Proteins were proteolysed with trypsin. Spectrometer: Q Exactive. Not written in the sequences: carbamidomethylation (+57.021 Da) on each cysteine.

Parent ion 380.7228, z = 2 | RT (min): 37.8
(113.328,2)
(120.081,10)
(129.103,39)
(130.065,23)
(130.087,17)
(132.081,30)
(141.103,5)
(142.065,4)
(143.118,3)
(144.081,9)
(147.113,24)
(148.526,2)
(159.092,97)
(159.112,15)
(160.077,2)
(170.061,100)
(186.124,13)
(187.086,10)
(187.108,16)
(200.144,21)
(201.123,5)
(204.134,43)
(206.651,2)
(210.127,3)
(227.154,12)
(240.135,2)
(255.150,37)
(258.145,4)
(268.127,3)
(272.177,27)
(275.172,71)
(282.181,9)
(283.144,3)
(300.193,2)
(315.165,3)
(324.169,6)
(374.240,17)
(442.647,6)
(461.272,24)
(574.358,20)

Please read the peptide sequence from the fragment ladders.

The 2+ precursor ion, m/z 380.7228, has neutral mass 759.431 Da.

y-ion ladder, read starting at the C-terminus, from H2O plus a proton (19.018):
y1 147.113: +128.095 = K
y2 204.134: +57.021 = G
y3 275.172: +71.038 = A
y4 374.240: +99.068 = V
y5 461.272: +87.032 = S
y6 574.358: +113.086 = L/I
What remains between the final y ion and the whole peptide (MH+)? 186.08 = W

Peptide matched to the spectrum: WLSVAGK, computed mass 759.428 Da. Caveat: nothing in these steps tells L from I.

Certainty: high, 99%
Peak labels: 147.11 (y1), 204.13 (y2), 275.17 (y3), 374.24 (y4), 461.27 (y5), 574.36 (y6), 129.10 (y1-18), 130.09 (y1-17), 186.12 (y2-18), 187.11 (y2-17), 258.15 (y3-17), 272.18 (a2), 201.12 (LS internal), 282.18 (LSV-18 internal), 300.19 (LSV internal), 315.17 (SVAG internal), 159.09 (immonium W)